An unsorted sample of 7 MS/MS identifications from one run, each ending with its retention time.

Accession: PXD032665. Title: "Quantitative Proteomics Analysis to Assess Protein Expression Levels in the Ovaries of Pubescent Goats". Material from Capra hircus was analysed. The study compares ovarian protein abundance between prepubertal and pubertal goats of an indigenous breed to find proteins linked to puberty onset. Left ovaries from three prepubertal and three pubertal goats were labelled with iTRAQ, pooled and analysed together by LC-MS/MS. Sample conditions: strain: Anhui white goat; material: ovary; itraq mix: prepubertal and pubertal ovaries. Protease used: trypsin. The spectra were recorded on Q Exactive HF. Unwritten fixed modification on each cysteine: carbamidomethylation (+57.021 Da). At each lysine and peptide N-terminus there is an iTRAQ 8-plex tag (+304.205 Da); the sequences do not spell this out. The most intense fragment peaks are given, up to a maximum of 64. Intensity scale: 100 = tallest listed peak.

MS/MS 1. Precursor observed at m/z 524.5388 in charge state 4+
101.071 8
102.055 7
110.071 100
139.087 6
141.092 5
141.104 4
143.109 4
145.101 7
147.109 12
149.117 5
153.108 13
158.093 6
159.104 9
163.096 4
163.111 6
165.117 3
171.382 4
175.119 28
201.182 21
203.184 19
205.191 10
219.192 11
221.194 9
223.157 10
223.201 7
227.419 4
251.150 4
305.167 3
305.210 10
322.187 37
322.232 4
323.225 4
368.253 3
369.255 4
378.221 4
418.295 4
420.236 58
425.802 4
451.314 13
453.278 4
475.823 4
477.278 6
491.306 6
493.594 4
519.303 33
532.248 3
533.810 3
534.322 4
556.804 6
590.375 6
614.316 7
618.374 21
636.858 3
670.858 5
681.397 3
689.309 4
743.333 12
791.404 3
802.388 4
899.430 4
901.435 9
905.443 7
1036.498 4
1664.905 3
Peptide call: DVVHIDNEKDFR 0.99
Labelled peaks:
ion	m/z
imm E	102.055
imm H	110.071
y1-NH3	158.093
y1	175.119
int HI-CO	223.157
int HI	251.150
whole tag	305.210
y2	322.187
b4²⁺	378.221
b1	420.236
b2	519.303
y6²⁺	556.804
a3	590.375
y7²⁺	614.316
b3	618.374
y8²⁺	670.858
Eluted at 31.9 min

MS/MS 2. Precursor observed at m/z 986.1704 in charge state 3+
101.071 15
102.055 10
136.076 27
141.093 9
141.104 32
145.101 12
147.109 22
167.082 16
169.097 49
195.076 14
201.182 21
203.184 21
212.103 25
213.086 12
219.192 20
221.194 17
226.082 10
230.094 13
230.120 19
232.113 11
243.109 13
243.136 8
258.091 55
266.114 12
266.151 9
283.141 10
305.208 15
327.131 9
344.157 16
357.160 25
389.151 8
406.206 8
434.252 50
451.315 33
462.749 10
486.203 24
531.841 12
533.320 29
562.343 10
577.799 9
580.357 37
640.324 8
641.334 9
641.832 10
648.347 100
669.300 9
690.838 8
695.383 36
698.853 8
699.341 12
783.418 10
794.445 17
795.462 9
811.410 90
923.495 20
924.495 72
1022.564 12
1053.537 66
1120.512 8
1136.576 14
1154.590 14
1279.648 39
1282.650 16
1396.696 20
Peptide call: EVDYLETQNPALPCVEVDEK 0.99
Labelled peaks:
ion	m/z
imm Q	101.071
imm E	102.055
imm Y	136.076
int PA	169.097
int NP	212.103
int PC-CO	230.094
int QN	243.109
int PC	258.091
int NPA	283.141
int TQN	344.157
int PCV	357.160
b1	434.252
y1	451.315
int PCVE	486.203
b2	533.320
y2-H2O	562.343
y2	580.357
y8²⁺	640.324
b3	648.347
y3	695.383
a4	783.418
y4	794.445
b4	811.410
y5	923.495
b5	924.495
y6	1022.564
b6	1053.537
b7-H2O	1136.576
b7	1154.590
y8	1279.648
b8	1282.650
b9	1396.696
Eluted at 48.1 min

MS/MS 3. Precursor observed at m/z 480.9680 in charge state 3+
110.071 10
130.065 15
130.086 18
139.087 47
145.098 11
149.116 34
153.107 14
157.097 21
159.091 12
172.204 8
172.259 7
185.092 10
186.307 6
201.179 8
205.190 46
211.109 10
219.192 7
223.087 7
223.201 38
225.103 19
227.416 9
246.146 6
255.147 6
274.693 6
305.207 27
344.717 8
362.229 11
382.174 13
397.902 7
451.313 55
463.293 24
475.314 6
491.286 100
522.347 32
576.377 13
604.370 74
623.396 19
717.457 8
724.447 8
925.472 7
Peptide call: WLLTTAK 0.99
Labelled peaks:
ion	m/z
imm W	159.091
whole tag	305.207
y1	451.313
a1	463.293
b1	491.286
y2	522.347
a2	576.377
b2	604.370
y3	623.396
b3	717.457
y4	724.447
Eluted at 44.9 min

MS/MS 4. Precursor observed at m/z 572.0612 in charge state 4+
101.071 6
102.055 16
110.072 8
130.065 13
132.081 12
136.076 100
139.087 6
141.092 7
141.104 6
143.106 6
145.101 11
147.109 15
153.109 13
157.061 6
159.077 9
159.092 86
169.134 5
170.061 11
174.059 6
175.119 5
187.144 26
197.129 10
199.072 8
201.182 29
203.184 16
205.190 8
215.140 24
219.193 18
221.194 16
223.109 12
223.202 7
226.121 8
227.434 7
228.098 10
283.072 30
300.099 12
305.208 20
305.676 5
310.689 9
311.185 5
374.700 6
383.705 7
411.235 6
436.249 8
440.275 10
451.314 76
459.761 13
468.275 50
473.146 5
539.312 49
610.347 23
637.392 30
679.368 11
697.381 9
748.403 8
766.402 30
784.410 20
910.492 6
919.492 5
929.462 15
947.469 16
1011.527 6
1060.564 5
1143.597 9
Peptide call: YAASSYLTLTGSEWK 0.99
Labelled peaks:
ion	m/z
imm E	102.055
imm Y	136.076
int AS	159.077
imm W	159.092
int LT-CO	187.144
int LT-H2O	197.129
int LT	215.140
y2-NH3²⁺	310.689
a1	440.275
y1	451.314
b1	468.275
b2	539.312
b3	610.347
y2	637.392
b4-H2O	679.368
b4	697.381
b5-H2O	766.402
b5	784.410
y5	910.492
b6-H2O	929.462
b6	947.469
y6	1011.527
b7	1060.564
b8-H2O	1143.597
Eluted at 50.9 min

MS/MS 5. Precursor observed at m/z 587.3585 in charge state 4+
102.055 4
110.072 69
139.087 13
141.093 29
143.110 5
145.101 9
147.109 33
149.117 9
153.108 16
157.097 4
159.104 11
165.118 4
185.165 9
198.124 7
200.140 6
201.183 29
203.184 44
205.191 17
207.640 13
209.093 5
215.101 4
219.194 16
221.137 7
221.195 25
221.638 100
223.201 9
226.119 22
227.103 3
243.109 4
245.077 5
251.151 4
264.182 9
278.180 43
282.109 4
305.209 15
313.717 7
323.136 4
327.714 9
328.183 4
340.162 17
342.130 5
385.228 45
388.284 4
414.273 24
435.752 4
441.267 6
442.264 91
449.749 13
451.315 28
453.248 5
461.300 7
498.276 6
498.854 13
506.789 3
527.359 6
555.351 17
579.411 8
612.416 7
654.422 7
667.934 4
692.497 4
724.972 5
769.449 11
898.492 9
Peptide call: HLVDEPQNLIKK 0.99
Labelled peaks:
ion	m/z
imm E	102.055
imm H	110.072
int PQ-CO	198.124
int EP-H2O	209.093
int VD	215.101
b1²⁺	221.638
int PQ	226.119
int EP	227.103
int QN	243.109
int DE	245.077
b2²⁺	278.180
whole tag	305.209
b3²⁺	327.714
int LVD	328.183
int PQN	340.162
int DEP	342.130
b4²⁺	385.228
a1	414.273
b5²⁺	449.749
y1	451.315
int PQNL	453.248
b6²⁺	498.276
y3²⁺	498.854
a2	527.359
b2	555.351
y5²⁺	612.416
b3	654.422
y6-NH3²⁺	667.934
y7²⁺	724.972
b4	769.449
b5	898.492
Eluted at 34.6 min

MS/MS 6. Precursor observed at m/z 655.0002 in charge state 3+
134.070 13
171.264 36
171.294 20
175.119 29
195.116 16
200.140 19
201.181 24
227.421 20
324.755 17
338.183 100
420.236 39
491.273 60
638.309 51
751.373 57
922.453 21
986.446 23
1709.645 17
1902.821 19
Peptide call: DAM[+15.9949]FSNLIGQLDYR 0.99
Labelled peaks:
ion	m/z
y1	175.119
y2	338.183
b1	420.236
b2	491.273
b3	638.309
y6	751.373
b6-CH4SO	922.453
b6	986.446
Eluted at 52.4 min

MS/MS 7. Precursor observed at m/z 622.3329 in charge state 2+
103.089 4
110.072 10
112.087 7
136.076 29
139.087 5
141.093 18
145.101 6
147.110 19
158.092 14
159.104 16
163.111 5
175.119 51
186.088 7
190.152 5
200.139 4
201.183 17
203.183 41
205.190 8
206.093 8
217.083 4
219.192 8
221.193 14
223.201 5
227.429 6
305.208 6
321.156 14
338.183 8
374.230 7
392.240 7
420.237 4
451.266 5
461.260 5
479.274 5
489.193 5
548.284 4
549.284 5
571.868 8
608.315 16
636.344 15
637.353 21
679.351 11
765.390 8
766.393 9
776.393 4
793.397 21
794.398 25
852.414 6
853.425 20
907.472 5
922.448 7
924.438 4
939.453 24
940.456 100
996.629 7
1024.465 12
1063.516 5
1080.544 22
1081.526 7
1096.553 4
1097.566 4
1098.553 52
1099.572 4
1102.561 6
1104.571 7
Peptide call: SSEANLYR 0.99
Labelled peaks:
ion	m/z
imm R-NH3	112.087
imm Y	136.076
y1-NH3	158.092
y1	175.119
y2-NH3	321.156
y2	338.183
b1	392.240
y3	451.266
b2-H2O	461.260
b2	479.274
y4-NH3	548.284
b3	608.315
y5	636.344
b4	679.351
y6	765.390
b5	793.397
y7	852.414
Eluted at 25.0 min